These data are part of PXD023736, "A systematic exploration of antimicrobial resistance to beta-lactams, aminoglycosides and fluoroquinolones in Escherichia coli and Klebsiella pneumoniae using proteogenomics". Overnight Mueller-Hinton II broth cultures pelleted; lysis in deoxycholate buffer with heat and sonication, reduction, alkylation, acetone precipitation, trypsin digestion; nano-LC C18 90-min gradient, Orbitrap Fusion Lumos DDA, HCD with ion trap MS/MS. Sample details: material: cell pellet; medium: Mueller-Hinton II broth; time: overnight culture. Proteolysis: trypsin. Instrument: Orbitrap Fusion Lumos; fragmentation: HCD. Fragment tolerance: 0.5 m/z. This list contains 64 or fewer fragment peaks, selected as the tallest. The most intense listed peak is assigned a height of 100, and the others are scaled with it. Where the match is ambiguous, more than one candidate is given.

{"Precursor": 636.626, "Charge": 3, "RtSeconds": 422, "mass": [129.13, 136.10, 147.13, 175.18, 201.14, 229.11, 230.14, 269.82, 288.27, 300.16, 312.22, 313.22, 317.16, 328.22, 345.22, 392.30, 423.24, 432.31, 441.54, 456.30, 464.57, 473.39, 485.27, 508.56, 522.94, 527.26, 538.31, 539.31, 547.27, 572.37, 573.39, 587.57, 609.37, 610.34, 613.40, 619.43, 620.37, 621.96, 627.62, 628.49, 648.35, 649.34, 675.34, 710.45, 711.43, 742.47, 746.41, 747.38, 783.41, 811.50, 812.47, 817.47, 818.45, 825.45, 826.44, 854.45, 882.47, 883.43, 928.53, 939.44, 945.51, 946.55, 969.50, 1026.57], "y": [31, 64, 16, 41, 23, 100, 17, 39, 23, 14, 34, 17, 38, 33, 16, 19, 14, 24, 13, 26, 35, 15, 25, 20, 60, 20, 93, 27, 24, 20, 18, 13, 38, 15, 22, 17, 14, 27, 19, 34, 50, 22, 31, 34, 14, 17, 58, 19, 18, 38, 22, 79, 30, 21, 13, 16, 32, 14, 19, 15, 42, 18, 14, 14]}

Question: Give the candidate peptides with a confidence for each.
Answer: QRAEYYASNDTAPEHR (prob. 0.99)

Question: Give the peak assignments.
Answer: 538.31 y(4)+, 136.10 immonium Y, 648.35 b(5)+, 175.18 y(1)+, 269.82 y(4)++, 811.50 b(6)+, 609.37 y(5)+, 710.45 y(6)+, 312.22 y(2)+, 328.22 a(3)+, 882.47 b(7)+, 621.96 y(11)-H2O++, 539.31 y(4)+ M+1, 485.27 b(4)+ or b(8)++, 649.34 b(5)+ M+1, 825.45 y(7)+, 783.41 a(6)+, 854.45 a(7)+, 939.44 y(8)+, 610.34 y(5)+ M+1, 1026.57 y(9)+, 883.43 b(7)+ M+1, 423.24 y(3)-H2O+, 711.43 y(6)+ M+1, 969.50 b(8)+, 826.44 y(7)+ M+1

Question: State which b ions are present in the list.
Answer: b5, b6, b7 and b8.